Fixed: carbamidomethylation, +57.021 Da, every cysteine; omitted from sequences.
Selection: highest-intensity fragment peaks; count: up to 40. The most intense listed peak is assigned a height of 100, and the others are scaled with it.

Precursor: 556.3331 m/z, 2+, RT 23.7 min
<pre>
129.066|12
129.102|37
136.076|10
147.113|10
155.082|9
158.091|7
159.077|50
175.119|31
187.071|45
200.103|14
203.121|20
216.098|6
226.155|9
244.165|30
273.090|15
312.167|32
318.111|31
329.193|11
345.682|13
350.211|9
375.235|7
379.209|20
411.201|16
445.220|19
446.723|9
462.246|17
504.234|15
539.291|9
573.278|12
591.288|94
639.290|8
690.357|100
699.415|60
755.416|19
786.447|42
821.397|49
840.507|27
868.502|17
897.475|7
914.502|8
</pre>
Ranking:
- RGVIQSNLPK (confidence 0.90)
Explained intensity: 16%
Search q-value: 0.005
Neutral mass: 1110.652 Da
Order not fixed by the main ion series: R1-N7
Peak labels: 129.102 y1-H2O | 147.113 y1 | 226.155 y2-H2O | 244.165 y2 | 755.416 b7 | 840.507 a8 | 868.502 b8

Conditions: Sample details: organism: Metallosphaera javensis; material: whole cells; treatment: none (host monoculture). Digest: trypsin. Acquisition: HCD on Orbitrap Exploris 480.